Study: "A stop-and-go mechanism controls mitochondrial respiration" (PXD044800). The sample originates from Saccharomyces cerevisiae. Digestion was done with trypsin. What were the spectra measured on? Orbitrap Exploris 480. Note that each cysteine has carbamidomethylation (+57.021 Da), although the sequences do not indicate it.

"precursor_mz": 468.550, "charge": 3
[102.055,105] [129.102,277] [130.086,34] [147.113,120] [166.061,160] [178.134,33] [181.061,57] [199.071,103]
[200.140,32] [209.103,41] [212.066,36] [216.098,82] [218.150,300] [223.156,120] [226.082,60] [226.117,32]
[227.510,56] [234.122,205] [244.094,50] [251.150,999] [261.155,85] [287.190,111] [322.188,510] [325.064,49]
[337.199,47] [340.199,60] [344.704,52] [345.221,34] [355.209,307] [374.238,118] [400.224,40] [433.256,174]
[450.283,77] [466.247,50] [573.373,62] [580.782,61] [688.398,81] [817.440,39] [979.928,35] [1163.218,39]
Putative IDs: {"NEDNNEDAKLNK": "99%"}
Modifications: none
Explained intensity: 29%
Protein: Mitochondrial inner membrane m-AAA protease component YTA12 (YTA12, P40341)
Species: Saccharomyces cerevisiae
Order taken from the database: N1-E2, D3-N4, A8-K9
Fragment annotation: 102.06 immonium E; 129.10 y1-H2O+; 130.09 y1-NH3+; 147.11 y1+; 216.10 a2+; 226.08 b2-H2O+; 244.09 b2+; 261.16 y2+; 287.19 y5++; 344.70 y6++; 374.24 y3+; 400.22 y7-H2O++; 466.25 y8++; 573.37 y5+; 580.78 y10++; 688.40 y6+; 817.44 y7+